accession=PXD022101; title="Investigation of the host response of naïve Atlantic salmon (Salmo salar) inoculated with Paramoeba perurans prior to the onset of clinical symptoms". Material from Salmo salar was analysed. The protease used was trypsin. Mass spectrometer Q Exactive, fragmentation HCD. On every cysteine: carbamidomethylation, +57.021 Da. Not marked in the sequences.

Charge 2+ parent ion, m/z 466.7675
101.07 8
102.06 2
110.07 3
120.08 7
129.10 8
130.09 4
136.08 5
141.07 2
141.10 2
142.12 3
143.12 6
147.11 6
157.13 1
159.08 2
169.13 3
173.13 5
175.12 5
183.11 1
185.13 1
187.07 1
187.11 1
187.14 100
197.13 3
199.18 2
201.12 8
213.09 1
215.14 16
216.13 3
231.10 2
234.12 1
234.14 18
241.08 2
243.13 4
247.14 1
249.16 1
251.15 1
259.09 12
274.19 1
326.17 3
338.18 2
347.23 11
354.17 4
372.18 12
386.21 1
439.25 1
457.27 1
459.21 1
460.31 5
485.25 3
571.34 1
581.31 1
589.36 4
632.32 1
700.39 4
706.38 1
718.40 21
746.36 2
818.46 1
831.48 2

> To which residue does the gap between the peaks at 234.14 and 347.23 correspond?
The gap comes to 113.09. The residue that fits is leucine or isoleucine (L/I), residue mass 113.08.

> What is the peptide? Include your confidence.
TLEEIISK
How sure: 0.99

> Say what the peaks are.
187.14 a2, 718.40 y6, 234.14 y2, 215.14 b2, 372.18 internal LEE, 259.09 internal EE, 347.23 y3, 129.10 y1-H2O, 201.12 internal IS, 147.11 y1, 460.31 y4, 173.13 internal IS-CO, 589.36 y5, 354.17 internal LEE-H2O, 243.13 internal LE, 700.39 y6-H2O, 130.09 y1-NH3, 197.13 b2-H2O, 216.13 y2-H2O, 326.17 b3-H2O, 831.48 y7, 102.06 immonium E, 241.08 internal EE-H2O, 231.10 internal EE-CO, 571.34 y5-H2O, 183.11 internal IS-H2O